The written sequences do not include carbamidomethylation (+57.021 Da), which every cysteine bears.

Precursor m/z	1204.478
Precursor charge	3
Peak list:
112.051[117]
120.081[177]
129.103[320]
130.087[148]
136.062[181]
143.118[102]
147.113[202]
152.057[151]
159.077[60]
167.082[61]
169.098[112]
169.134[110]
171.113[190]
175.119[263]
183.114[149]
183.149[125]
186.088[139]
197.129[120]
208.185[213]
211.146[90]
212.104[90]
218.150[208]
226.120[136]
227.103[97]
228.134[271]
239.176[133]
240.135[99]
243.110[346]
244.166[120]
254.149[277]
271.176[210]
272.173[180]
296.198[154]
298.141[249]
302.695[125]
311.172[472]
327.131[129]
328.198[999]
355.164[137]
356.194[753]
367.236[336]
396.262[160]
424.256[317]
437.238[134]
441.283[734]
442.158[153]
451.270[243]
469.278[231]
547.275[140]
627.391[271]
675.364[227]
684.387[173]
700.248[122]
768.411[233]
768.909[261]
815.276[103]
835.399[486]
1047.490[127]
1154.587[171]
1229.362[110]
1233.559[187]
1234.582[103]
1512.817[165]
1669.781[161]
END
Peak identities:
| m/z | ion |
|---|---|
| 129.103 | y(1)-H2O |
| 130.087 | y(1)-NH3 |
| 143.118 | a(2) |
| 147.113 | y(1) |
| 171.113 | b(2) |
| 186.088 | internal GGA |
| 212.104 | internal PGG |
| 218.150 | y(2) |
| 228.134 | b(3) |
| 243.110 | internal GGAG |
| 327.131 | internal PGGD |
| 328.198 | a(5) |
| 356.194 | b(5) |
| 437.238 | internal PPLE |
| 441.283 | a(6) |
| 442.158 | internal PGGDD |
| 451.270 | b(6)-H2O |
| 469.278 | b(6) |
| 547.275 | y(5) |
| 675.364 | y(6) |
| 835.399 | y(16)^2 |
| 1047.490 | y(10) |
| 1233.559 | y(12) |
| 1669.781 | y(16) |
Likeliest peptide: LGGAGLPGGDDEEDS[Phospho]DDDM[Oxidation]PPLEGEGEADKAEEAK [fairly confident]
PTMs: phosphorylation on S15 and oxidation on M19; Molecular formula: C142H220N37O69PS; Share of listed intensity explained: 50%; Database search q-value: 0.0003; Source protein: Heat shock protein 90-associated (hsp90a, F5HII2); Position in protein: 169-203; Measured neutral mass: 3610.412 Da; Order taken from the database: L1-G2, A4-G5, P7-M19, P20-E23, G24-E25, G26-D29, A31-E33

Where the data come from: Derived from Neurospora crassa. Experimental condition: strain: FGSC 2489; genotype: wild type; medium: Vogel's salts, pre-grown on 2% sucrose; treatment: D-glucose; dose: 2 mM; time: 2 minute; extract: IMAC phosphopeptide enrichment. Digestion enzyme: trypsin. MS/MS acquired on Q Exactive.